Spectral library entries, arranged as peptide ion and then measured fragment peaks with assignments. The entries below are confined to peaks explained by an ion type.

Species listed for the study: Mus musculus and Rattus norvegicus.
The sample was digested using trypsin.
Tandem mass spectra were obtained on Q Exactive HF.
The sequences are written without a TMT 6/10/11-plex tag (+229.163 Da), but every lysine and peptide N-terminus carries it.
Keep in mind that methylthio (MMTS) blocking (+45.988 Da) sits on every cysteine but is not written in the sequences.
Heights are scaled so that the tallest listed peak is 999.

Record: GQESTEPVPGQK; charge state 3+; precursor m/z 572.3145
155.080	84	internal-PG
169.132	201	internal-PV-CO
197.127	21	internal-PV
227.101	18	internal-EP
230.169	642	tag ion
259.195	19	a1
283.139	63	internal-PGQ
287.190	145	b1
321.193	53	y4-NH3²⁺
329.706	613	y4²⁺
376.273	320	y1
387.252	116	a2
415.248	224	b2
487.305	25	y2-NH3
504.331	177	y2
516.294	163	a3
544.289	326	b3
544.326	36	y3-NH3
561.352	439	y3
603.326	58	a4
613.311	57	b4-H2O
631.321	190	b4
658.404	999	y4
704.372	95	a5
714.358	192	b5-H2O
732.368	159	b5
757.473	21	y5
833.415	136	a6
843.396	76	b6-H2O
854.525	25	y6
861.410	658	b6
958.464	115	b7
1029.534	101	a8
1057.530	216	b8
Conf.: almost certain, 99%

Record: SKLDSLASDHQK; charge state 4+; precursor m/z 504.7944
110.071	999	Imm-H
173.128	25	internal-SL-CO
201.122	43	internal-SL
230.169	794	tag ion
317.200	36	b1
321.198	260	y3²⁺
337.731	49	b2²⁺
376.273	594	y1
422.229	29	y5²⁺
451.786	571	b4²⁺
487.306	152	y2-NH3
495.302	214	b5²⁺
500.290	262	precursor-H2O⁴⁺
500.541	310	precursor-NH3⁴⁺
547.633	34	b11³⁺
547.971	55	b11³⁺ iso1
551.843	172	b6²⁺
587.365	147	b7²⁺
630.880	41	b8²⁺
641.390	44	y3
663.346	94	y10-NH3²⁺
679.386	33	b9-H2O²⁺
688.390	736	b9²⁺
Conf.: almost certain, 99%